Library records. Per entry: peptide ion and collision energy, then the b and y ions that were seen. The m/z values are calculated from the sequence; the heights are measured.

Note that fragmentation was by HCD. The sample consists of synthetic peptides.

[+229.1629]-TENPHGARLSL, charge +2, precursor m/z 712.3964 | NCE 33
110.071 4 H immonium
331.218 39 b1
433.222 22 b6(2+)
460.260 71 b2
468.740 18 b7(2+)
488.319 8 y4
546.791 73 b8(2+)
547.291 55 y10(2+)
574.303 100 b3
603.333 18 b9(2+)
616.378 35 y6
646.849 33 b10(2+)
671.356 10 b4
753.437 16 y7
808.415 29 b5
850.489 75 y8
865.437 12 b6
936.474 8 b7
964.532 55 y9
1093.575 29 y10

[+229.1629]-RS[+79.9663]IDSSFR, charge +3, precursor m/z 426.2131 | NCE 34
175.119 63 y1
193.639 47 b1(2+)
277.138 49 b2(2+)
322.187 14 y2
391.194 37 b4(2+)
409.219 20 y3
496.251 100 y4
611.278 47 y5
724.362 24 y6

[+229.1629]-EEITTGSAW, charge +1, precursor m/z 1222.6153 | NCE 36
205.097 2 y1
276.134 1 y2
359.213 29 b1
488.255 100 b2
601.339 35 b3
702.387 22 b4
803.435 9 b5
860.456 12 b6
947.488 11 b7
1018.525 2 b8

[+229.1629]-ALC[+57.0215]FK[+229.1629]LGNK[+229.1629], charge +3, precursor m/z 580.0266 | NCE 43
301.207 100 b1
376.276 38 y1
414.291 39 b2
490.319 15 y2
509.345 8 y5(2+)
539.828 22 b5(2+)
547.340 61 y3
574.322 30 b3
582.879 12 y6(2+)
596.370 5 b6(2+)
624.881 5 b7(2+)
660.424 36 y4
662.894 15 y7(2+)
681.902 5 b8(2+)
719.436 13 y8(2+)
721.390 11 b4
1017.682 2 y5
1078.648 2 b5
1164.750 1 y6

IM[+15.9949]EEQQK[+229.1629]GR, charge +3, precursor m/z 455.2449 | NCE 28
175.119 7 y1
232.140 2 y2
261.127 4 b2
295.203 3 y3(2+)
359.232 3 y4(2+)
423.261 12 y5(2+)
487.783 20 y6(2+)
552.304 100 y7(2+)
625.822 62 y8(2+)

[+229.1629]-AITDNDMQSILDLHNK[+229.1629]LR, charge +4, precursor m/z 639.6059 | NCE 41
175.119 22 y1
288.203 4 y2
301.207 44 b1
380.256 6 y4(2+)
414.291 66 b2
448.785 17 y5(2+)
505.327 82 y6(2+)
515.339 33 b3
562.841 25 y7(2+)
619.383 47 y8(2+)
630.366 57 b4
645.461 2 y3
675.925 21 y9(2+)
719.441 46 y10(2+)
744.409 15 b5
759.504 8 y4
783.470 11 y11(2+)
848.990 5 y12(2+)
859.436 100 b6
896.563 9 y5
906.504 1 y13(2+)
990.476 8 b7
1009.647 5 y6
1124.674 6 y7
1237.758 4 y8

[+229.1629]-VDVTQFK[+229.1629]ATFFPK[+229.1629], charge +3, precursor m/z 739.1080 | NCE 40
329.239 18 b1
376.276 32 y1
444.266 62 b2
473.328 100 y2
543.334 16 b3
620.397 24 y3
638.887 20 b7(2+)
644.382 12 b4
648.908 6 y7(2+)
674.405 13 b8(2+)
722.442 4 y8(2+)
724.929 14 b9(2+)
767.465 13 y4
772.440 18 b5
786.471 4 y9(2+)
798.464 15 b10(2+)
836.995 6 y10(2+)
868.513 12 y5
871.998 9 b11(2+)
886.529 7 y11(2+)
919.509 13 b6
920.524 3 b12(2+)
939.550 17 y6
944.043 8 y12(2+)

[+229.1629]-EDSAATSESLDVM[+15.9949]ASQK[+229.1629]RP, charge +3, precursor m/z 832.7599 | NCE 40
116.071 2 y1
272.172 11 y2
359.213 32 b1
379.248 16 y4(2+)
422.764 11 y5(2+)
458.282 21 y6(2+)
474.240 100 b2
561.272 44 b3
581.334 14 y8(2+)
629.430 5 y3
632.309 77 b4
703.346 91 b5
804.394 46 b6
844.520 19 y5
891.426 23 b7
915.557 21 y6
1020.468 25 b8
1107.500 26 b9
1220.584 9 b10
1335.611 37 b11
1434.680 5 b12

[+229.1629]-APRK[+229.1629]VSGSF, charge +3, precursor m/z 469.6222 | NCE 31
166.086 100 y1
253.118 50 y2
277.684 12 b3(2+)
301.207 48 b1
310.140 7 y3
397.172 3 y4
456.313 3 b4(2+)
553.830 90 y8(2+)
577.874 16 b7(2+)
621.390 14 b8(2+)
853.498 12 y6

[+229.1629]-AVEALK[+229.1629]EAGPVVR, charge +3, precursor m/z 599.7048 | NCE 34
175.119 62 y1
274.187 4 y2
301.207 31 b1
400.276 17 b2
470.309 9 y4
527.330 15 y5
529.318 28 b3
535.852 27 b6(2+)
542.837 8 y8(2+)
598.367 37 y6
599.379 50 y9(2+)
600.374 100 b7(2+)
634.898 22 y10(2+)
635.892 26 b8(2+)
664.403 90 b9(2+)
699.419 18 y11(2+)
712.929 14 b10(2+)
713.440 21 b5
727.410 17 y7
748.954 45 y12(2+)
762.464 31 b11(2+)
811.998 25 b12(2+)
1084.668 6 y8
1197.752 5 y9
1268.789 5 y10
1397.831 3 y11

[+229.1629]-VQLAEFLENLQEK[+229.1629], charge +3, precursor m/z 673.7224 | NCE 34
329.239 5 b1
376.276 75 y1
457.297 12 b2
505.318 82 y2
570.381 16 b3
633.377 85 y3
641.418 28 b4
746.461 19 y4
770.461 100 b5
860.504 21 y5
917.529 92 b6
989.547 10 y6
1030.613 24 b7
1159.656 13 b8
1273.699 9 b9